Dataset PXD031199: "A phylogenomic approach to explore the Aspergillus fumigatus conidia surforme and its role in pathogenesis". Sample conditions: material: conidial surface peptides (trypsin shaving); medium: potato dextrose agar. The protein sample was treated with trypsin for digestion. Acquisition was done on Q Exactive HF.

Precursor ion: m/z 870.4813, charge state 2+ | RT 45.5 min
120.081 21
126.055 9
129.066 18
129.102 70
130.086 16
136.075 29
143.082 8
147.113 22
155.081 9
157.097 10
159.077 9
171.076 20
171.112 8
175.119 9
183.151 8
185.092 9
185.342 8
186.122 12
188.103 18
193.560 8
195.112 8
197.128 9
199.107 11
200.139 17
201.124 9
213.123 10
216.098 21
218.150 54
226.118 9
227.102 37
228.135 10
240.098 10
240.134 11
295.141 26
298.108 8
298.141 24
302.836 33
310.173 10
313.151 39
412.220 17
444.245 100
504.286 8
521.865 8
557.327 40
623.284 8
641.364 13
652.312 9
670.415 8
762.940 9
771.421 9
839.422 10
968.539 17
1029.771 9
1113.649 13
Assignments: y4 at 444.245, y1-H2O at 129.102, y2 at 218.150, y5 at 557.327, b3 at 313.151, int. PE at 227.102, b3-H2O at 295.141, int. PEA at 298.141, y1 at 147.113, b2 at 216.098, a2 at 188.103, int. PSQV at 412.220, y2-H2O at 200.139, y1-NH3 at 130.086, int. PSQVTK at 641.364, y10 at 1113.649, int. TP at 199.107, b8-NH3 at 839.422, int. PS-CO at 157.097, int. QV at 228.135, y7 at 771.421, y14(2+) at 762.940, int. PS at 185.092, y2-NH3 at 201.124, int. TP-CO at 171.112
Candidate: NTPSQVTKIVDIPEAK 99%
PTMs: none
Calculated mass: 1738.9465 Da
Share of listed intensity explained: 64%
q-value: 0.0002
Observed mass: 1738.948 Da